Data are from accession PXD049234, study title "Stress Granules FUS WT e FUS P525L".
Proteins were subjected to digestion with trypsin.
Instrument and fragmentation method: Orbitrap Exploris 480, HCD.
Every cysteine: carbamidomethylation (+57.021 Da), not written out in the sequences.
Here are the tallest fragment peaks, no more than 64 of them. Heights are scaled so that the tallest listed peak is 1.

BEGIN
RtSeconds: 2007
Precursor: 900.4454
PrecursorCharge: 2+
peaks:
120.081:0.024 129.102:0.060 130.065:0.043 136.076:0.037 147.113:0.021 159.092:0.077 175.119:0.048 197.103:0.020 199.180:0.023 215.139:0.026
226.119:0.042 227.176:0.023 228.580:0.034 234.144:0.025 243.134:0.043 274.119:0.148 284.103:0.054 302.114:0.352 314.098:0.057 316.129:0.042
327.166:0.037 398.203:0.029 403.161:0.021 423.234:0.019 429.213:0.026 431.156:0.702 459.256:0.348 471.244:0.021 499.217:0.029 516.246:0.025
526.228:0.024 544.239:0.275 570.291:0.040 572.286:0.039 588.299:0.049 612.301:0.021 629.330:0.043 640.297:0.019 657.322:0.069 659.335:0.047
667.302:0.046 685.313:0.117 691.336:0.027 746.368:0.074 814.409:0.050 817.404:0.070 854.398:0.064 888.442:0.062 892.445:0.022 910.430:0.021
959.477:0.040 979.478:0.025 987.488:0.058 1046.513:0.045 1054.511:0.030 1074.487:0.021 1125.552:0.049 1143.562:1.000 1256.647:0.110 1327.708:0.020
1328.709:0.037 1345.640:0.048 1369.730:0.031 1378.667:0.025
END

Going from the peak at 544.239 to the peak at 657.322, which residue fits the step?
The separation is 113.083, consistent with leucine or isoleucine (L/I) at residue mass 113.084.

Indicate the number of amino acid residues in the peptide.
It has 17 residues.

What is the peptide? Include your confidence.
DWELLPSAAASAEPQSK [0.99]

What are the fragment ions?
1143.562: y12, 431.156: b3, 302.114: b2, 459.256: y4, 544.239: b4, 274.119: a2, 1256.647: y13, 159.092: imm. W, 746.368: y7, 817.404: y8, 657.322: b5, 888.442: y9, 129.102: y1-H2O, 284.103: b2-H2O, 588.299: y5, 1125.552: y12-H2O, 659.335: y6, 1046.513: y11, 629.330: a5, 243.134: internal EL, 226.119: internal PQ, 316.129: internal WE, 959.477: y10, 570.291: y5-H2O, 572.286: y12++, 327.166: internal PSAA, 1369.730: y14, 1054.511: b10, 398.203: internal PSAAA, 215.139: internal EL-CO, 429.213: internal WEL, 234.144: y2, 516.246: a4, 526.228: b4-H2O, 227.176: internal LL, 199.180: internal LL-CO, 403.161: a3, 147.113: y1

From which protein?
Protein PRRC2A (PRRC2A, P48634), residues 1798 to 1814.

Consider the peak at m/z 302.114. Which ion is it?
m/z 302.114 is due to b2, that is, the first 2 residues (DW), charge 1+.